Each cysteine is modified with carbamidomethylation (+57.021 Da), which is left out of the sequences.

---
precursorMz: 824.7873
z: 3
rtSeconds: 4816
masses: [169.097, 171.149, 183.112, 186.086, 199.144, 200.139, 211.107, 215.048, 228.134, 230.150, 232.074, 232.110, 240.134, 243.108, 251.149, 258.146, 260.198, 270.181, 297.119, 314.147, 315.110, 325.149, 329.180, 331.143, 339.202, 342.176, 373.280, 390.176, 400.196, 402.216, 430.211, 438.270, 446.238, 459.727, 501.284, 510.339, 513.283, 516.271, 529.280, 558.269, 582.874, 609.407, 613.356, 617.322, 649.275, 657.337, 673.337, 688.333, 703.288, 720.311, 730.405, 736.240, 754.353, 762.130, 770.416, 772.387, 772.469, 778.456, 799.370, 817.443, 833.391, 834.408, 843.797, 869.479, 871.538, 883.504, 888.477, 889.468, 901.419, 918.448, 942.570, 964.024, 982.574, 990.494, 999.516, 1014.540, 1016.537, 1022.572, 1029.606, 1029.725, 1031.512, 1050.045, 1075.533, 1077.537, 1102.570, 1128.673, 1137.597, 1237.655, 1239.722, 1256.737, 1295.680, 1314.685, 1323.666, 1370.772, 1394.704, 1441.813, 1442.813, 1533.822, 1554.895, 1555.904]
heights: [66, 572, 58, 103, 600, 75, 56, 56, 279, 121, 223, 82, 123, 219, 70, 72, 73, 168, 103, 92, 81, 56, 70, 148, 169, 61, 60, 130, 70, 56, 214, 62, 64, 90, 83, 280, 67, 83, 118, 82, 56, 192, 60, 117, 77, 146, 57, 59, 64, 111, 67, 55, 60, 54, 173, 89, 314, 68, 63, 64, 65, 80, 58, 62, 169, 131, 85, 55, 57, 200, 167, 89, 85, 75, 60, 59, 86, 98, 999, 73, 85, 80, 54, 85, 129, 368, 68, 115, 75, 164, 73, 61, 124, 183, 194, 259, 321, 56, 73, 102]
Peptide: VVACVQNFIANQVSAVYVHLIK (prob. 99%)
Chemical formula: C113H182N30O30S
Calculated mass: 2471.3359 Da
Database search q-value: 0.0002
Order not shown by the fragments: N7-F8, I21-K22
Fragment ions: 260.198 y2, 373.280 y3, 510.339 y4, 609.407 y5, 772.469 y6, 871.538 y7, 942.570 y8, 1029.606 y9, 1128.673 y10, 1256.737 y11, 1370.772 y12, 1441.813 y13, 1554.895 y14, 1137.597 y20++, 199.144 b2, 270.181 b3, 430.211 b4, 529.280 b5, 657.337 b6, 918.448 b8, 1102.570 b10, 964.024 y17-NH3++, 754.353 b7-NH3, 901.419 b8-NH3, 171.149 a2, 402.216 a4, 501.284 a5, 186.086 int(AN), 200.139 int(VQ-CO), 228.134 int(VQ), 232.074 int(AC), 240.134 int(VSA-H2O), 243.108 int(QN), 251.149 int(HL), 258.146 int(VSA), 314.147 int(ANQ), 331.143 int(VAC), 342.176 int(VQN), 390.176 int(QNF), 400.196 int(YVH), 446.238 int(NFIA), 513.283 int(YVHL), 1442.813 y13 M+1, 1555.904 y14 M+1

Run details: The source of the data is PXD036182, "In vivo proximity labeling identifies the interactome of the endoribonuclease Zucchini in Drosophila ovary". Species sampled: Drosophila melanogaster. The sample: material: ovary; extract: streptavidin-enriched biotinylated peptides. The enzyme used for digestion was trypsin. The spectra come from Orbitrap Eclipse, and fragmentation was by HCD.